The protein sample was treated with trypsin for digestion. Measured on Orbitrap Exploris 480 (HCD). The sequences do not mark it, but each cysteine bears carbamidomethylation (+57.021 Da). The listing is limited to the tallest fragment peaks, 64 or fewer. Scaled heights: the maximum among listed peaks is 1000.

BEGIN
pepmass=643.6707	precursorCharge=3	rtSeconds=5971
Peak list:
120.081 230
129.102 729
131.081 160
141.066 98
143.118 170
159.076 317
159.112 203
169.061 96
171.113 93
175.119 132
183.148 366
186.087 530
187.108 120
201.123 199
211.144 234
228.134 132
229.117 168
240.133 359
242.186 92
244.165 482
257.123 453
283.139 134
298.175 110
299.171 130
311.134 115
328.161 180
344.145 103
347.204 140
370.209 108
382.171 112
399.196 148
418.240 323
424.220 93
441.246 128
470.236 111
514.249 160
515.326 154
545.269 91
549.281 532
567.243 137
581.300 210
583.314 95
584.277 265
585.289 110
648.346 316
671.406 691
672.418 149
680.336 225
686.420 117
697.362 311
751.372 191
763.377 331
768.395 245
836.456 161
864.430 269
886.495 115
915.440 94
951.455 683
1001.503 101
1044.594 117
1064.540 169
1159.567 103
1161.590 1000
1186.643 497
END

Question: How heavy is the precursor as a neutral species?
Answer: Neutral mass: 1927.990 Da; formula: (m/z − 1.00728) × 3.

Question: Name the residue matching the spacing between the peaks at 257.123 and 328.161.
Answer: The residue mass of alanine (A) is 71.037, which matches the gap of 71.038.

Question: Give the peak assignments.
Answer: y1 at 175.119; y3 at 347.204; y4 at 418.240; y5 at 549.281; y6 at 648.346; y7 at 763.377; y8 at 864.430; y9 at 951.455; y10 at 1064.540; y11 at 1161.590; y11 2+ at 581.300; b2 at 186.087; b3 at 257.123; b4 at 328.161; b5 at 399.196; b6 at 470.236; b7 at 584.277; b8 at 697.362; b9 at 768.395; b2-NH3 at 169.061; b4-NH3 at 311.134; b5-NH3 at 382.171; b8-NH3 at 680.336; b9-NH3 at 751.372; int(PL-CO) at 183.148; int(LS) at 201.123; int(PL) at 211.144; int(NL) at 228.134; int(PLS) at 298.175; int(ANL) at 299.171; int(AANL) at 370.209; int(PLSTD) at 514.249

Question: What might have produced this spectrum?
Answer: ANAAAANLAPLSTDVMAATR
Certainty: 0.90
Next best: -

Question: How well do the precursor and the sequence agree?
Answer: The deviation from the calculated m/z of 643.6668 is +6.1 ppm.